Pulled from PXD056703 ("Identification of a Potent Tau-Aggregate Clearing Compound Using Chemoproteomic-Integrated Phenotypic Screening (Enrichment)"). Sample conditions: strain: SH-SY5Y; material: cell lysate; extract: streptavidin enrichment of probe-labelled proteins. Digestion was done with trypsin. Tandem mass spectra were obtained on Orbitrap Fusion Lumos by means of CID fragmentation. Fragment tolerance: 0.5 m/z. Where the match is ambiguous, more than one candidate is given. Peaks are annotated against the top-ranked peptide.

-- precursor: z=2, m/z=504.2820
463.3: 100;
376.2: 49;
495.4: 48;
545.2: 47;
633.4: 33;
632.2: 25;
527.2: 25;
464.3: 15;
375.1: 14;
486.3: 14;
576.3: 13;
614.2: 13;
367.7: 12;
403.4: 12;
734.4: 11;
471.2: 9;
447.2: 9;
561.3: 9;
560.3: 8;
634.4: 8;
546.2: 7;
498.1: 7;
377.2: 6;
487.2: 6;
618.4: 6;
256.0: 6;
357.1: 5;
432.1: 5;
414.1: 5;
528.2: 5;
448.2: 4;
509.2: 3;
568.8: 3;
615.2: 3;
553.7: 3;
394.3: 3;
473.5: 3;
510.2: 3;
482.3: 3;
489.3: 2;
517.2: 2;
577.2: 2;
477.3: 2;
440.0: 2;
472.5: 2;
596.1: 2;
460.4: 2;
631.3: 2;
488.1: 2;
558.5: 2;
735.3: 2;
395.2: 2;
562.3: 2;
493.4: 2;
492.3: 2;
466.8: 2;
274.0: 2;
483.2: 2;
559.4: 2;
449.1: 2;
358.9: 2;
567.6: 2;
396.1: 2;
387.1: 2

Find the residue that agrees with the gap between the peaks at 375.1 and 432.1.
Peak-to-peak difference 57.0; matches glycine (G), residue mass 57.0.

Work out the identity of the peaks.
mz,ion
376.2,y1 +K(tmt)
463.3,y2 +S
576.3,y3 +L
633.4,y4 +G
734.4,y5 +T
367.7,y5²⁺
403.4,y6²⁺ +A
375.1,b4
432.1,b5 +G
545.2,b6 +L
632.2,b7 +S
256.0,b3-H2O
357.1,b4-H2O
414.1,b5-H2O
527.2,b6-H2O
614.2,b7-H2O
495.4,prec-H2O²⁺
377.2,y1 13C
464.3,y2 13C
528.2,b6-H2O 13C
546.2,b6 13C
577.2,y3 13C
615.2,b7-H2O 13C
634.4,y4 13C
735.3,y5 13C

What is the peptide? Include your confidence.
DSATGLSK(tmt)
Assignment confidence: 99%
Other contenders: nothing close

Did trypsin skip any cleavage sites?
No site was missed.

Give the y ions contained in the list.
y1, y2, y3, y4, y5 and y6.